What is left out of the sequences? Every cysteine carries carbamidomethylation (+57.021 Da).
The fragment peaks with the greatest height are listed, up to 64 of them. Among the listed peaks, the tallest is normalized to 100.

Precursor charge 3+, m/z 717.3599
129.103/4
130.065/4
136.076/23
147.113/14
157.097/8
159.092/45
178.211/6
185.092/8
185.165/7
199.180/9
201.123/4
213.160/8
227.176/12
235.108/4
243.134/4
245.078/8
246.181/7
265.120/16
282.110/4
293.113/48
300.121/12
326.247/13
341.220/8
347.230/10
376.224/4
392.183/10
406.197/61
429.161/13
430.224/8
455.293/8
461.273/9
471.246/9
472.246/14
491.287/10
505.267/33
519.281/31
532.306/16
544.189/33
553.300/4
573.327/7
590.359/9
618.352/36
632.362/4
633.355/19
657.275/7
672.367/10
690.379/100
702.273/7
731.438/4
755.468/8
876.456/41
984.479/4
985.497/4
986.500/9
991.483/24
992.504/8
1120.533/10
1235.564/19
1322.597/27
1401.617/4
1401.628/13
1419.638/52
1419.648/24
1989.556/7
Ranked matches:
- YELIVIPSDEDWGTANSLK, near certain, 99%
Mods: none | Formula: C97H148N22O33 | Calculated mass: 2149.0579 Da | Error: -0.0 ppm | Bond coverage: 16 of 18 | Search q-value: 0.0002 | Order not shown by the fragments: Y1-E2, S17-L18
Fragment annotation: 147.113 -> y1; 347.230 -> y3; 461.273 -> y4; 532.306 -> y5; 633.355 -> y6; 690.379 -> y7; 876.456 -> y8; 991.483 -> y9; 1120.533 -> y10; 1235.564 -> y11; 1322.597 -> y12; 1419.638 -> y13; 293.113 -> b2; 406.197 -> b3; 519.281 -> b4; 618.352 -> b5; 731.438 -> b6; 129.103 -> y1-H2O; 672.367 -> y7-H2O; 430.224 -> y8-NH3²⁺; 1401.628 -> y13-H2O; 985.497 -> y18-NH3²⁺; 265.120 -> a2; 491.287 -> a4; 590.359 -> a5; 157.097 -> int PS-CO; 185.092 -> int PS; 185.165 -> int IV-CO; 199.180 -> int LI-CO; 201.123 -> int SL; 213.160 -> int IV; 227.176 -> int LI; 243.134 -> int EL; 245.078 -> int DE; 282.110 -> int PSD-H2O; 300.121 -> int PSD; 326.247 -> int LIV; 429.161 -> int PSDE; 544.189 -> int PSDED; 136.076 -> immonium Y; 159.092 -> immonium W

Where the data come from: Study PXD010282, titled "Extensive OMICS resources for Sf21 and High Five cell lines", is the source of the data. Organisms in this study: Spodoptera frugiperda and Trichoplusia ni. Conditions of this sample: strain: High Five; material: cells; extract: tryptic peptides, high pH reversed-phase prefractionated; method: MaxQuant Andromeda peak list, HCD FTMS. Enzyme: trypsin. The software merged each recognised isotope cluster into one peak at charge 1.